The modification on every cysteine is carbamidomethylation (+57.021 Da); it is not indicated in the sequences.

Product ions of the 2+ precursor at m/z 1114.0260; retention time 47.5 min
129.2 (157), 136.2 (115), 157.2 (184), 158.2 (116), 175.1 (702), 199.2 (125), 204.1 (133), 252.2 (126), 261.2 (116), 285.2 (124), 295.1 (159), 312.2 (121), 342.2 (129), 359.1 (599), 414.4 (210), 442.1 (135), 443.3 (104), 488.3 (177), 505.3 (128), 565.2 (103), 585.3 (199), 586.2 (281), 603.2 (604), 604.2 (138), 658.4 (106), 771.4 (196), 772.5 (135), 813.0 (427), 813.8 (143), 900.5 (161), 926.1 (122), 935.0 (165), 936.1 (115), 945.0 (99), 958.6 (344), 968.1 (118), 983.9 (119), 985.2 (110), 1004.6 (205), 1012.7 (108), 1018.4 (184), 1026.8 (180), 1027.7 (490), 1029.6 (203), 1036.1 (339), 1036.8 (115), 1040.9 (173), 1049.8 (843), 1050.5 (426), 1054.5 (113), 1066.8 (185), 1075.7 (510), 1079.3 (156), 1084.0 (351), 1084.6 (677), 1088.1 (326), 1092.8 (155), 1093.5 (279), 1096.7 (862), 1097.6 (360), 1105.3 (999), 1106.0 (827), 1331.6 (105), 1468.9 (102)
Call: RSDEDYLYREELAQFHR
Estimated confidence: 0.99
Modified residues: none
Theoretical neutral mass: 2226.0454 Da
Cleavages seen: 9 of 16
Taxon: Homo sapiens
Assignments: 175.1 is y1 | 312.2 is y2 | 658.4 is y5 | 771.4 is y6 | 900.5 is y7 | 1029.6 is y8 | 813.0 is y12^2 | 935.0 is y14^2 | 1036.1 is y16^2 | 359.1 is b3 | 603.2 is b5 | 958.6 is b15^2 | 157.2 is y1-18 | 295.1 is y2-17 | 1331.6 is y10-17 | 926.1 is y14-18^2 | 342.2 is b3-17 | 585.3 is b5-18 | 586.2 is b5-17 | 129.2 is a1 | 1105.3 is p-18^2 | 1106.0 is p-17^2 | 136.2 is immonium Y | 604.2 is b5 isotope

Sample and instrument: Organism(s): Homo sapiens. The proteins were cleaved with trypsin. Data were collected with HCD fragmentation on Q Exactive HF. Fragment masses are of low resolution, good to about 0.5 m/z.